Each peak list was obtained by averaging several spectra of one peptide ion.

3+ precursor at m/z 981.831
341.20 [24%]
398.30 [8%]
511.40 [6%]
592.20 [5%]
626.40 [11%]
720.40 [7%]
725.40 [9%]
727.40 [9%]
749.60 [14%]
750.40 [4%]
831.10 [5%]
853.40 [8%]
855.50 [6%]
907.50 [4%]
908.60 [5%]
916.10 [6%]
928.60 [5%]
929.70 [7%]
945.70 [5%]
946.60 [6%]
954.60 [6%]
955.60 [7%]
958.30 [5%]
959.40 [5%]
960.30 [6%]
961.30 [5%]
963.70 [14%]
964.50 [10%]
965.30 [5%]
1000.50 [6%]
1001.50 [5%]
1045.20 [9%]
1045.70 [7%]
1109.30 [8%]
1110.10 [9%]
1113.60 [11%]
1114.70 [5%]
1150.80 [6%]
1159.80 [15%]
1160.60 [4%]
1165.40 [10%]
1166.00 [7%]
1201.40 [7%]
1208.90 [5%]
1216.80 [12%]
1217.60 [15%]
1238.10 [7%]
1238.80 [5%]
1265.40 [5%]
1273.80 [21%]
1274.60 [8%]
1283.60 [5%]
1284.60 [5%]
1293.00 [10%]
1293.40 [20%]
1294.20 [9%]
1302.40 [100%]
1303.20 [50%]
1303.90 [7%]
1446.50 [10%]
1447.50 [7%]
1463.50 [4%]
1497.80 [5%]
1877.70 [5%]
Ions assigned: y3 +PPK at 341.20 | y4 +G at 398.30 | y5 +L at 511.40 | y6 +D at 626.40 | y7 +V at 725.40 | y8 +Q at 853.40 | y9 +F at 1000.50 | y10 +L at 1113.60 | y13 +PTW at 1497.80 | y13 2+ at 749.60 | y14 2+ +Y at 831.10 | y18 2+ at 1045.20 | y19 2+ +K at 1109.30 | y20 2+ +L at 1165.40 | y21 2+ +A at 1201.40 | b7 at 727.40 | b8 +K at 855.50 | b12 at 1283.60 | b13 +Y at 1446.50 | b16 2+ +PTW at 916.10 | b19 2+ +LFQ at 1110.10 | b20 2+ +V at 1159.80 | b21 2+ +D at 1216.80 | b22 2+ +L at 1273.80 | b23 2+ +G at 1302.40 | b17-H2O 2+ at 963.70 | b23-H2O 2+ at 1293.40 | y9 13C at 1001.50 | y10 13C at 1114.70 | b12 13C at 1284.60 | b13 13C at 1447.50
Suggested sequence: EGQEVALKPDSEYPTWLFQVDLGPPK
Assignment confidence: 0.99
Next best: none in contention
Backbone bonds with an ion: 14 of 25 | Stretches of unproven order: E1-V5, P9-E12, P14-W16, P24-K26

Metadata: Source organism: Rattus norvegicus. The spectra were recorded with CID fragmentation. Fragments were measured at unit resolution, so match them within 0.5 m/z.